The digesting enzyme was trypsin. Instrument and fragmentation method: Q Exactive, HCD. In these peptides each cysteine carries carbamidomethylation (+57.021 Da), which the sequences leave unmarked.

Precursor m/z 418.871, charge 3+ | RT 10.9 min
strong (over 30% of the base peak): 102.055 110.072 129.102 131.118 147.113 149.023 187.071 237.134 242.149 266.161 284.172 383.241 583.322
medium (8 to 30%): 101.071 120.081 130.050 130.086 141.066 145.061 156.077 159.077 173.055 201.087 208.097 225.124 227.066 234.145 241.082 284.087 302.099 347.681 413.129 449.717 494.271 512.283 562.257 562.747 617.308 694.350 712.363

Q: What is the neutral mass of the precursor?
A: It comes to 1253.591 Da, via (m/z − 1.00728) × 3.

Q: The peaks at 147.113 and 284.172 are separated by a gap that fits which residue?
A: The gap equals 137.059 and corresponds to histidine (H), which has a residue mass of 137.059.

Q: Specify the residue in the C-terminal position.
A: K, lysine.

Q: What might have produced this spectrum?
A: LQDGEEAEVHK (99%)

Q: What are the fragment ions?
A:
y1	147.113
y2	284.172
y3	383.241
y4	512.283
y5	583.322
y6	712.363
y8++	449.717
b2	242.149
y1-H2O	129.102
y1-NH3	130.086
y2-H2O	266.161
y4-H2O	494.271
y6-H2O	694.350
y6-H2O++	347.681
y10-H2O++	562.257
y10-NH3++	562.747
b2-NH3	225.124
int. DG-CO	145.061
int. GE-CO	159.077
int. DG	173.055
int. GE	187.071
int. EA	201.087
int. VH	237.134
int. DGE-H2O	284.087
int. DGE	302.099
Q immonium	101.071
E immonium	102.055
H immonium	110.072

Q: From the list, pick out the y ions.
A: y1, y2, y3, y4, y5, y6 and y8.